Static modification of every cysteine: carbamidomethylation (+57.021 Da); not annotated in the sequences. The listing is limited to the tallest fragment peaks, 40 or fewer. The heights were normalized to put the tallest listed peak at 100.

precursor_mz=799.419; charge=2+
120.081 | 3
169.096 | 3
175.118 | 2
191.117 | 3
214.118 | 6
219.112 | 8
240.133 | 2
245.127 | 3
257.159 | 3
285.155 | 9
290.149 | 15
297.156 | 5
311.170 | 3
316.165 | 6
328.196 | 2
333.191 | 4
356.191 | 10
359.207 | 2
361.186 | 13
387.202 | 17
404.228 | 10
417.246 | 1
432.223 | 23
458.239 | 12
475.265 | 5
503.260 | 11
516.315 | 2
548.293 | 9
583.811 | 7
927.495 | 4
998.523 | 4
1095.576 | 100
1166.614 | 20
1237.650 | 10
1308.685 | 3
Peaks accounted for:
| m/z | ion |
|---|---|
| 175.118 | y1 |
| 417.246 | y3 |
| 516.315 | y4 |
| 927.495 | y8 |
| 998.523 | y9 |
| 1095.576 | y10 |
| 548.293 | y10^2 |
| 1166.614 | y11 |
| 583.811 | y11^2 |
| 1237.650 | y12 |
| 1308.685 | y13 |
| 219.112 | b2 |
| 290.149 | b3 |
| 361.186 | b4 |
| 432.223 | b5 |
| 503.260 | b6 |
| 191.117 | a2 |
| 333.191 | a4 |
| 404.228 | a5 |
| 475.265 | a6 |
| 169.096 | int. AP |
| 214.118 | int. AAA |
| 240.133 | int. AAP |
| 285.155 | int. GQV |
| 311.170 | int. AAAP |
| 120.081 | Imm-F |
Candidates, best first: {"AFAAAAPAQ(deam)PGQVLER": "50%", "AFAAAAPAQPGQ(deam)VLER": "45%"}
Localization is not certain.
Source protein: Uncharacterized protein C8orf74 (C8orf74, Q6P047)
Residues: 200-215

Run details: Sample from Homo sapiens. Digest: trypsin. Acquired with HCD fragmentation.